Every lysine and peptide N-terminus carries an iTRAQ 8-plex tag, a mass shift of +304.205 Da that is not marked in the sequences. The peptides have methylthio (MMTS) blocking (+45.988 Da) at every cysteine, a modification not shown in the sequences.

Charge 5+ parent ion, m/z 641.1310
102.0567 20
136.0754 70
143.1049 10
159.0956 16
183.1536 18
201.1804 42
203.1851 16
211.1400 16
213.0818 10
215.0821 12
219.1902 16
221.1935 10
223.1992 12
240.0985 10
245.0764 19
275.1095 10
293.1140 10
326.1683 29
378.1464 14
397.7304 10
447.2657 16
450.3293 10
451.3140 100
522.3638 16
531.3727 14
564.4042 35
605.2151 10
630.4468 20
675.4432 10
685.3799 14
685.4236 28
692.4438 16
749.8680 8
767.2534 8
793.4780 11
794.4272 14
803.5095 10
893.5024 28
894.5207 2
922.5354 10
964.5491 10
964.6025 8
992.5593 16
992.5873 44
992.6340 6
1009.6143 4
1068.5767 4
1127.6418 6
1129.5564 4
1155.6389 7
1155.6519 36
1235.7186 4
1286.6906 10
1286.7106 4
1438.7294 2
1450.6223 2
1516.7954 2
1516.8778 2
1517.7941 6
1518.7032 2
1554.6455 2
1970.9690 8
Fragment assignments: 451.31 = y(1) | 564.40 = y(2) | 1068.58 = y(6) | 397.73 = b(4)++ | 893.50 = b(5) | 447.27 = b(5)++ | 992.59 = b(6) | 1155.65 = b(7) | 1286.69 = b(8) | 1516.80 = b(10) | 1970.97 = b(14) | 675.44 = y(3)-NH3 | 102.06 = imm E | 136.08 = imm Y
Best candidate: RGFEVVYMTEPIDEYCVQQLK (99%)
Theoretical neutral mass: 3200.6170 Da
Error: +0.5 ppm
Explained intensity: 42%
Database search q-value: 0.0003
Observed mass: 3200.619 Da
Residues the ladder does not order: R1-E4, T9-E10, P11-E14, C16-Q19

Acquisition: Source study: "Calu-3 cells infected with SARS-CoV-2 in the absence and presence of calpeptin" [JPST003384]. The biological material was derived from Homo sapiens. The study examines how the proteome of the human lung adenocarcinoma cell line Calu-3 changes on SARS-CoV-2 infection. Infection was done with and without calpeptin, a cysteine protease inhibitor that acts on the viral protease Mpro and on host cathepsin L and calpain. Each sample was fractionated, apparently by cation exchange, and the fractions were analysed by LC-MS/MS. Digestion protease: trypsin. MS instrument: TripleTOF 5600.